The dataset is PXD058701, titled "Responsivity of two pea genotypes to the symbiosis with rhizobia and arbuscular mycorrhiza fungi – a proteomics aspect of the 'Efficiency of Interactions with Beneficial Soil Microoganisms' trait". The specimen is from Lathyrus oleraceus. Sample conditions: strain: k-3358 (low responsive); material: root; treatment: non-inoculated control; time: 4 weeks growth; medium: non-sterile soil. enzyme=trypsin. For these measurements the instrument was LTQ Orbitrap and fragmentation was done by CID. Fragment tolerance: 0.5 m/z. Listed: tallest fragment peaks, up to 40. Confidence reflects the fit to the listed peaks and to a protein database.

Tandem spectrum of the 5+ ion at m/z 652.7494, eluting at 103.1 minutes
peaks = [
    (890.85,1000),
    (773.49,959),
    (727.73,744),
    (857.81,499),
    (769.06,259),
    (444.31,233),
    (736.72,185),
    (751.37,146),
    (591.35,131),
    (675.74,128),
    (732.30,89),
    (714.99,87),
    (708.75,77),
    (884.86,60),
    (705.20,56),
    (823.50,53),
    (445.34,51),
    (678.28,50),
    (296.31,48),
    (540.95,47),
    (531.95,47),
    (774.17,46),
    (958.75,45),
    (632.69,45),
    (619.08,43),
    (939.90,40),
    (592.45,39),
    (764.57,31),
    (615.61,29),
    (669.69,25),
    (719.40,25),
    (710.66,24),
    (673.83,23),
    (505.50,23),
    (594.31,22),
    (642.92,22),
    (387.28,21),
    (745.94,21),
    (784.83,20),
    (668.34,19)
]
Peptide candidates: {"GLFSFLKDTAGVEDSPKLQAHAEQVFGLVR": 0.90}
Elemental formula: C148H231N39O44
Error: +2.1 ppm
Intensity explained: 56%
Bond coverage: 6 of 29
Observed mass: 3258.711 Da
Residues whose order the peaks leave open: G1-T9, G11-V12, E13-Q24, G27-R30
Peak annotations:
296.31 y5++
444.31 y4
445.34 y4 13C
540.95 b10++
591.35 y5
592.45 y5 13C
675.74 y18+++
727.73 y20+++
751.37 y21+++
857.81 b24+++
890.85 y16++ or b25+++